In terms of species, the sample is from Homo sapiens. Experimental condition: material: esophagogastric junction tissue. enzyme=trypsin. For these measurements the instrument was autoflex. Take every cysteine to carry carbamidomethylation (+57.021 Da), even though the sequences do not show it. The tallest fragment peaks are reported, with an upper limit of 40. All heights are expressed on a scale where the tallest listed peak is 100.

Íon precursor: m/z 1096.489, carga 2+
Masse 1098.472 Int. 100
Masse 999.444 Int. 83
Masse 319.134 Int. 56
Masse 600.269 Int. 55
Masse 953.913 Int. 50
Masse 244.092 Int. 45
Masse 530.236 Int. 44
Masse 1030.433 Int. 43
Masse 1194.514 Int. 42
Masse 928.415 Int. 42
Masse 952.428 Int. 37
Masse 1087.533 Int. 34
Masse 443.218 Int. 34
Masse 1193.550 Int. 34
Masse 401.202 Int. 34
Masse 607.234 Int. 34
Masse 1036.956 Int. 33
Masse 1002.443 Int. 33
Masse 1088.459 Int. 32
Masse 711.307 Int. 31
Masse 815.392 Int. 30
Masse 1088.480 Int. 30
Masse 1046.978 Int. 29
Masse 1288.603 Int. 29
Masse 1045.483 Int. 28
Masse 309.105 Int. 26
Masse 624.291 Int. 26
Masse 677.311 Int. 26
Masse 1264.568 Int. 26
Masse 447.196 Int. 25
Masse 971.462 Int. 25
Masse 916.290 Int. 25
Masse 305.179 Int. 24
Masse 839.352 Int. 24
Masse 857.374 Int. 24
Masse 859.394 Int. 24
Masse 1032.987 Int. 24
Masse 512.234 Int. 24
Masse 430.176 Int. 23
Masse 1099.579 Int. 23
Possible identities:
* WVNEAQEAASSDNIMVQYH, probability 90%
PTMs: none; Molecular formula: C94H138N26O33S; Calculated mass: 2190.9640 Da; Explained intensity: 37%; Protein: Coatomer subunit gamma-1 (COPG1, Q9Y678); Position in protein: 177-195; Measured neutral mass: 2190.963 Da; Cleavage: one end was not made by the enzyme
Labelled peaks: y2 (319.134) | y3 (447.196) | y5 (677.311) | y11 (1264.568) | y17(2+) (953.913) | b5 (600.269) | b7 (857.374) | b8 (928.415) | b9 (999.444) | y3-17 (430.176) | y8-17 (1002.443) | y9-18 (1088.480) | b6-17 (711.307) | b7-18 (839.352)